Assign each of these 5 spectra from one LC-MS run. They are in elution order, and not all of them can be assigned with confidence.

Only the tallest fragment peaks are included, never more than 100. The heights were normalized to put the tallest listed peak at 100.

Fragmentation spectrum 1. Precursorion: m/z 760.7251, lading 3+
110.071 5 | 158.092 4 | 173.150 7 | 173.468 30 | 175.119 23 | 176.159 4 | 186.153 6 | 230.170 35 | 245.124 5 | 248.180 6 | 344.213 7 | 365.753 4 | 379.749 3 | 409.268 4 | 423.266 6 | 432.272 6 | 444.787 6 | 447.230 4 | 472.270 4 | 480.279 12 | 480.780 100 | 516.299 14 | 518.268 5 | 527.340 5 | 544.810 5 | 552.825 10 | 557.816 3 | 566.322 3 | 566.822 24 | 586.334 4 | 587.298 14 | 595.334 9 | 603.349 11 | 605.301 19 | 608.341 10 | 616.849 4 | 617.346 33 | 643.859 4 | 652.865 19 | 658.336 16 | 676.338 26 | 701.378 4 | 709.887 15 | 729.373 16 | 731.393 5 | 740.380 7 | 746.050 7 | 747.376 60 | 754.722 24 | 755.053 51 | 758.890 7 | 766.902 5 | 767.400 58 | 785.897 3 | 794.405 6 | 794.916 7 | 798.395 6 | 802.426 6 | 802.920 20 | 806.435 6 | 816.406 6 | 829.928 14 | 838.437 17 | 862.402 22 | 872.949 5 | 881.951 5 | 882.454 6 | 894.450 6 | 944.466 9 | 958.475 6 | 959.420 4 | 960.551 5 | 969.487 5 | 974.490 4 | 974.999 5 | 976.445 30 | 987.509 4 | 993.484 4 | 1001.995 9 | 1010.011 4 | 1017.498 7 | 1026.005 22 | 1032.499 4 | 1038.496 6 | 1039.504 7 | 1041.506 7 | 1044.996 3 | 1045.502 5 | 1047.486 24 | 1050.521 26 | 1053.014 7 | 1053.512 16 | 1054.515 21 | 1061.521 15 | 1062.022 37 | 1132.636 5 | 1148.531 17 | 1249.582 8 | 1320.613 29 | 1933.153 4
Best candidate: [TMT6plex]-NK[TMT6plex]SD[Carbamidomethyl]ATTANDAASANASR (low)
Fragment matches: 175.119 -> y1, 447.230 -> y4, 518.268 -> y5, 605.301 -> y6, 676.338 -> y7, 747.376 -> y8, 862.402 -> y9, 976.445 -> y10, 1047.486 -> y11, 1148.531 -> y12, 1249.582 -> y13, 1320.613 -> y14, 344.213 -> b1, 960.551 -> b4, 480.780 -> b4^2+, 516.299 -> b5^2+, 1132.636 -> b6, 566.822 -> b6^2+, 617.346 -> b7^2+, 652.865 -> b8^2+, 709.887 -> b9^2+, 767.400 -> b10^2+, 802.920 -> b11^2+, 838.437 -> b12^2+, 881.951 -> b13^2+, 974.490 -> b15^2+, 1010.011 -> b16^2+, 158.092 -> y1-NH3, 245.124 -> y2-NH3, 959.420 -> y10-NH3, 472.270 -> b4-NH3^2+, 557.816 -> b6-H2O^2+, 608.341 -> b7-H2O^2+, 643.859 -> b8-H2O^2+, 701.378 -> b9-NH3^2+, 758.890 -> b10-NH3^2+, 794.405 -> b11-NH3^2+, 829.928 -> b12-NH3^2+, 872.949 -> b13-H2O^2+, 754.722 -> precursor-H2O^3+, 755.053 -> precursor-NH3^3+, 230.170 -> whole tag, 882.454 -> b13^2+ 13C, 974.999 -> b15^2+ 13C

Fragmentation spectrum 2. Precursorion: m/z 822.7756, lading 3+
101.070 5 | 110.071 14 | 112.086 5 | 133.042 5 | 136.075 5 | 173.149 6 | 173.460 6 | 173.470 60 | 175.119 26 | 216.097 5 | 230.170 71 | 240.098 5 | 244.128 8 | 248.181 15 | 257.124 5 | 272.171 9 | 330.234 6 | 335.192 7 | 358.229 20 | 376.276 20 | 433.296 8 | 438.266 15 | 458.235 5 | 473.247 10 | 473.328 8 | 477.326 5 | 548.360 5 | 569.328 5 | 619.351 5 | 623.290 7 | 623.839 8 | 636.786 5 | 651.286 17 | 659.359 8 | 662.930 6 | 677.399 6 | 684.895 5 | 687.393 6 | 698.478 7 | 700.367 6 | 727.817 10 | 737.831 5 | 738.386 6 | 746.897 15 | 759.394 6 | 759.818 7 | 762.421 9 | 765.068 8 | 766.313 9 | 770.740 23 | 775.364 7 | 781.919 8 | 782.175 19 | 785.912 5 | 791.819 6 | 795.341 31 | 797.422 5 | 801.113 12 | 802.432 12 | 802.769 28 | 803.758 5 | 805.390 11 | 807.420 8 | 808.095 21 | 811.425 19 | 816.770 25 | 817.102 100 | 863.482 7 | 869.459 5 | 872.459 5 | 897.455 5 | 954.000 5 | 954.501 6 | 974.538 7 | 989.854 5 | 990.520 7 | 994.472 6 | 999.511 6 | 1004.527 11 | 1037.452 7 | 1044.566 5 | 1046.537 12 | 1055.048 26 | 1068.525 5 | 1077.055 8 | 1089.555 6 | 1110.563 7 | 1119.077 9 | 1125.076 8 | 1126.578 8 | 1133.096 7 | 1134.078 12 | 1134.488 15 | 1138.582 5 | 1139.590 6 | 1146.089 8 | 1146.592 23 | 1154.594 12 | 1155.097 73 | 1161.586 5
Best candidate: unassigned

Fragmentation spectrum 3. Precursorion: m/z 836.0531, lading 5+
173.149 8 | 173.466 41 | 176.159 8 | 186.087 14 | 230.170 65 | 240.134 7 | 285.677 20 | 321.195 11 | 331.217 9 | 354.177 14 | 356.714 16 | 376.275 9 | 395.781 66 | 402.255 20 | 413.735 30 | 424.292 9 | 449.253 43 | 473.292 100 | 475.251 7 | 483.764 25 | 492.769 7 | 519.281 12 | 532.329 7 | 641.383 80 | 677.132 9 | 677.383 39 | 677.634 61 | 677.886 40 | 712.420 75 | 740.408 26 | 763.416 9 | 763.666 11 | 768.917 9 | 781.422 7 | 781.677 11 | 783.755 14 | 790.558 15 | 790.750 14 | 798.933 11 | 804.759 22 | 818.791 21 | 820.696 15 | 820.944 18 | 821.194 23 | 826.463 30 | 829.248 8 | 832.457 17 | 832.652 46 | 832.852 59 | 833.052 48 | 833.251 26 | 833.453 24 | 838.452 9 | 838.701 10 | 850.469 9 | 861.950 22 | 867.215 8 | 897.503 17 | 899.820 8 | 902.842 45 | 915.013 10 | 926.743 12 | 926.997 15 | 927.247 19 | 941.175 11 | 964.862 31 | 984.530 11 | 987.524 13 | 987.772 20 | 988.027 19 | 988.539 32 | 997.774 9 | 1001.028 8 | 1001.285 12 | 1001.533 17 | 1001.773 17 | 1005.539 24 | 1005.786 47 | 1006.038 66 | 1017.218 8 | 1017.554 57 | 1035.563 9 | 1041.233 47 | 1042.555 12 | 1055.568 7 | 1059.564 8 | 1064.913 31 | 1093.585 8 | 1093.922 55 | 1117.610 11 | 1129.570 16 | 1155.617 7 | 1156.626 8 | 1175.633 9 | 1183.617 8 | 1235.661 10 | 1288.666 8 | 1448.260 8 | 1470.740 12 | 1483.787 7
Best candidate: [TMT6plex]-TAAPAANASAASAADK[TMT6plex]PK[TMT6plex]D[Carbamidomethyl]QDASEESADGK[TMT6plex]K[TMT6plex] (low) or [TMT6plex]-TAAPAANASAASAADK[TMT6plex]PK[TMT6plex]DQDASEE[Carbamidomethyl]SADGK[TMT6plex]K[TMT6plex] (very low) or [TMT6plex]-TAAPAANASAASAAD[Carbamidomethyl]K[TMT6plex]PK[TMT6plex]DQDASEESADGK[TMT6plex]K[TMT6plex] (very low) or [TMT6plex]-TAAPAANASAASAADK[TMT6plex]PK[TMT6plex]DQDASE[Carbamidomethyl]ESADGK[TMT6plex]K[TMT6plex] (very low)
The peaks do not settle the modification site.
Fragment matches (first sequence): 376.275 -> y1, 790.558 -> y3, 395.781 -> y3^2+, 532.329 -> y6^2+, 740.408 -> y10^2+, 861.950 -> y12^2+, 783.755 -> y15^3+, 902.842 -> y16^3+, 964.862 -> y18^3+, 988.539 -> y19^3+, 1017.554 -> y20^3+, 1041.233 -> y21^3+, 1064.913 -> y22^3+, 1093.922 -> y23^3+, 1117.610 -> y24^3+, 1155.617 -> y25^3+, 331.217 -> b1, 402.255 -> b2, 473.292 -> b3, 641.383 -> b5, 712.420 -> b6, 826.463 -> b7, 897.503 -> b8, 984.530 -> b9, 1055.568 -> b10, 1470.740 -> b15, 818.791 -> b19^3+, 899.820 -> b21^3+, 1129.570 -> b28^3+, 1483.787 -> b24-H2O^2+, 832.457 -> precursor-H2O^5+, 832.652 -> precursor-NH3^5+, 186.087 -> int(AN), 240.134 -> int(AAP), 354.177 -> int(PAAN), 230.170 -> whole tag, 832.852 -> precursor-NH3^5+ 13C, 833.052 -> precursor-NH3^5+ 13C2, 833.251 -> precursor-NH3^5+ 13C3

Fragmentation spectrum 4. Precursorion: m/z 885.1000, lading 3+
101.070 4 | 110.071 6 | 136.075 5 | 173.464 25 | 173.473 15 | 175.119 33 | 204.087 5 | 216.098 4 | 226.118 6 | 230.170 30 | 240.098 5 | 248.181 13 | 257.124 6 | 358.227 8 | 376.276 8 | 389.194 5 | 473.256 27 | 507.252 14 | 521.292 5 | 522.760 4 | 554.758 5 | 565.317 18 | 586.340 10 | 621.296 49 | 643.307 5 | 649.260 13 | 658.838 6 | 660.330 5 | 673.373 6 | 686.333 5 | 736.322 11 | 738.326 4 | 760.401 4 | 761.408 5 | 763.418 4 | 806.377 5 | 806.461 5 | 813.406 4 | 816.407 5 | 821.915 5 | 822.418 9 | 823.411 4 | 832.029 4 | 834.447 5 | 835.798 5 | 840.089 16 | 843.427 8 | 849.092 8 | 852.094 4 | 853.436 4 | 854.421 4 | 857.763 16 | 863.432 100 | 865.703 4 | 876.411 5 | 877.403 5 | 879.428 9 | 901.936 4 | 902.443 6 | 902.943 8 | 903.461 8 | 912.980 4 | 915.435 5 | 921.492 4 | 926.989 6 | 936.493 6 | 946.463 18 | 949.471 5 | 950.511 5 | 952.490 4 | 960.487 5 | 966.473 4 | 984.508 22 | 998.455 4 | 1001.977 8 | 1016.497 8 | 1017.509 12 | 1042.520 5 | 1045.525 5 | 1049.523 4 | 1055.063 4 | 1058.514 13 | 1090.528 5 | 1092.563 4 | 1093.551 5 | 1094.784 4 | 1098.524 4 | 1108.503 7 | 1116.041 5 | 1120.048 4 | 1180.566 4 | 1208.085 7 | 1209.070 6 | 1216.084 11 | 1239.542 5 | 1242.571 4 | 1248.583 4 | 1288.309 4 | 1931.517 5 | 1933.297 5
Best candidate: [TMT6plex]-QDLSSM[Oxidation]NSINSQRPLNN[Deamidated]SGTSR with an M+1 precursor (low) or [TMT6plex]-QDLSSM[Oxidation]NSIN[Deamidated]SQRPLNNSGTSR with an M+1 precursor (very low) or [TMT6plex]-QDLSSM[Oxidation]NSIN[Deamidated]SQRPLN[Deamidated]NSGTSR (very low) or [TMT6plex]-QDLSSM[Oxidation]NSINSQ[Deamidated]RPLN[Deamidated]NSGTSR (very low)
Fragment matches (first sequence): 175.119 -> y1, 507.252 -> y5, 736.322 -> y7, 946.463 -> y9, 816.407 -> y15^2+, 1090.528 -> y20^2+, 358.227 -> b1, 473.256 -> b2, 586.340 -> b3, 673.373 -> b4, 760.401 -> b5, 1108.503 -> b8, 902.443 -> b14^2+, 863.432 -> precursor-CH4SO^3+, 101.070 -> Imm-Q, 230.170 -> whole tag, 761.408 -> b5 13C, 902.943 -> b14^2+ 13C

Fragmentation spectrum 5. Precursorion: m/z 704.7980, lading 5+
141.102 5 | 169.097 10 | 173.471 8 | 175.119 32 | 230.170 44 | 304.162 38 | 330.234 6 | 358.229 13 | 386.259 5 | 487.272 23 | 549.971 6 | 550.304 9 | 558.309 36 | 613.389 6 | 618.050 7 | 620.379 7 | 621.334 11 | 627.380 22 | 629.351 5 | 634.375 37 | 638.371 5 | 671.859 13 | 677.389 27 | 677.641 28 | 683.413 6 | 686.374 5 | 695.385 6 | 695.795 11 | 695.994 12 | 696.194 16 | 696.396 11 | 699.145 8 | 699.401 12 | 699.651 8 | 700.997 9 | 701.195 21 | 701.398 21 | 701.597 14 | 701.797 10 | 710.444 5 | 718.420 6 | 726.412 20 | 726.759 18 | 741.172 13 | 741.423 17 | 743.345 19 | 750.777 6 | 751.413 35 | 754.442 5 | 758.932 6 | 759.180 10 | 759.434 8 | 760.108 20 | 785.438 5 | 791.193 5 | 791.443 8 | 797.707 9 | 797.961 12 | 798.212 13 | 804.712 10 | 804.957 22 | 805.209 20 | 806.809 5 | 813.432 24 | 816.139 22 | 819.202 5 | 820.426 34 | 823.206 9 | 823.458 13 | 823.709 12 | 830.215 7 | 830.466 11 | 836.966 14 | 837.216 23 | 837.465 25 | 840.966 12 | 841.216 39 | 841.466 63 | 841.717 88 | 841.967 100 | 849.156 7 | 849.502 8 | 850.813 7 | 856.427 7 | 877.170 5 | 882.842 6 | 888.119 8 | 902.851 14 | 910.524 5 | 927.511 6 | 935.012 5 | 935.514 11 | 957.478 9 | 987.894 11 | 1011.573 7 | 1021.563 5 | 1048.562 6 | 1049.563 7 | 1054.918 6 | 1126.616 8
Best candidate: [TMT6plex]-QEAPASPK[TMT6plex]PASK[TMT6plex]PAETPAVTLGNREER with an M+1 precursor (high)
Backbone bonds with an ion: 15 of 26
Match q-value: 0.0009
Fragment matches: 175.119 -> y1, 304.162 -> y2, 621.334 -> y11^2+, 671.859 -> y12^2+, 820.426 -> y15^2+, 695.385 -> y17^3+, 1126.616 -> y19^2+, 751.413 -> y19^3+, 902.851 -> y21^3+, 987.894 -> y24^3+, 1011.573 -> y25^3+, 358.229 -> b1, 487.272 -> b2, 558.309 -> b3, 813.432 -> b6, 634.375 -> b8^2+, 718.420 -> b10^2+, 627.380 -> b12^3+, 683.413 -> b14^3+, 760.108 -> b16^3+, 816.139 -> b18^3+, 849.156 -> b19^3+, 882.842 -> b20^3+, 743.345 -> y6-NH3, 856.427 -> y7-NH3, 957.478 -> y8-NH3, 330.234 -> a1, 785.438 -> a6, 700.997 -> precursor-H2O^5+, 701.195 -> precursor-NH3^5+, 613.389 -> int(ASPK[TMT6plex]), 710.444 -> int(PASPK[TMT6plex]), 230.170 -> whole tag, 701.398 -> precursor-NH3^5+ 13C, 701.597 -> precursor-NH3^5+ 13C2, 701.797 -> precursor-NH3^5+ 13C3

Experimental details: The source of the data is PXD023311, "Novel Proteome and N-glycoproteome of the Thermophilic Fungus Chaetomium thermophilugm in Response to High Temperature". Source organism: Thermochaetoides thermophila. The sample: strain: CGMCC 3.17990; material: mycelium; medium: CCM medium; time: 3 days growth; temperature: 30, 50 and 55 °C mixed in one TMT set; fraction: 4. Proteins were cut into peptides with trypsin. MS instrument: Q Exactive Plus | fragmentation: HCD.